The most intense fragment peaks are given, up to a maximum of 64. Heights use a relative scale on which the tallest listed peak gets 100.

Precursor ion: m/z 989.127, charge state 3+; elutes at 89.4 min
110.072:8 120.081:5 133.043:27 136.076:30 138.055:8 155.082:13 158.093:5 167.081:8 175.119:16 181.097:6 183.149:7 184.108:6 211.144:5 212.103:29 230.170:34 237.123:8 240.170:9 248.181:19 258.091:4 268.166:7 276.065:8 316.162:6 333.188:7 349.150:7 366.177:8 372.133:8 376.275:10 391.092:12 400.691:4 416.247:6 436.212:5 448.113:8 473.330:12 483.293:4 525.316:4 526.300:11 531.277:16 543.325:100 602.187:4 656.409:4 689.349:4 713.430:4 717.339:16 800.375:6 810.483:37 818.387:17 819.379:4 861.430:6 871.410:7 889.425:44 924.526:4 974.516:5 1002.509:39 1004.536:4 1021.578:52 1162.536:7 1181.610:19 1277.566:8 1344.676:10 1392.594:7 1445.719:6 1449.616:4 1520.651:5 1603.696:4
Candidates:
* [TMT6plex]-WDGETAIC[Carbamidomethyl]DDGATYC[Carbamidomethyl]PNPGIPLGTR | very strong, 99%
Intensity explained: 85%; Taxon: Bos taurus; Observed mass: 2964.359 Da
Annotation:
110.072 8 none
120.081 5 none
133.043 27 C(cam) immonium
136.076 30 Y immonium
138.055 8 none
155.082 13 PG internal
158.093 5 y(1)-NH3
167.081 8 none
175.119 16 y(1)
181.097 6 none
183.149 7 IP-CO internal
184.108 6 PN-CO internal
211.144 5 IP internal
212.103 29 PN internal
230.170 34 cleaved tag
237.123 8 none
240.170 9 none
248.181 19 none
258.091 4 C[Carbamidomethyl]P internal
268.166 7 PGI internal
276.065 8 C[Carbamidomethyl]D internal
316.162 6 y(3)-NH3
333.188 7 y(3)
349.150 7 none
366.177 8 PNPG internal
372.133 8 C[Carbamidomethyl]PN internal
376.275 10 none
391.092 12 C[Carbamidomethyl]DD internal
400.691 4 none
416.247 6 b(1)
436.212 5 none
448.113 8 C[Carbamidomethyl]DDG internal
473.330 12 none
483.293 4 none
525.316 4 y(5)-H2O
526.300 11 y(5)-NH3
531.277 16 b(2)
543.325 100 y(5)
602.187 4 none
656.409 4 y(6)
689.349 4 a(4)
713.430 4 y(7)
717.339 16 b(4)
800.375 6 b(5)-H2O
810.483 37 y(8)
818.387 17 b(5)
819.379 4 none
861.430 6 a(6)
871.410 7 b(6)-H2O
889.425 44 b(6)
924.526 4 y(9)
974.516 5 a(7)
1002.509 39 b(7)
1004.536 4 none
1021.578 52 y(10)
1162.536 7 b(8)
1181.610 19 y(11)
1277.566 8 b(9)
1344.676 10 y(12)
1392.594 7 b(10)
1445.719 6 y(13)
1449.616 4 b(11)
1520.651 5 b(12)
1603.696 4 b(13)-H2O

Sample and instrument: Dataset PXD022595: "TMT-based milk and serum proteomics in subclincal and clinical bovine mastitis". The sample comes from Bos taurus. Recorded for this sample: material: serum. The peptides come from proteins digested with trypsin. The instrument used was Q Exactive.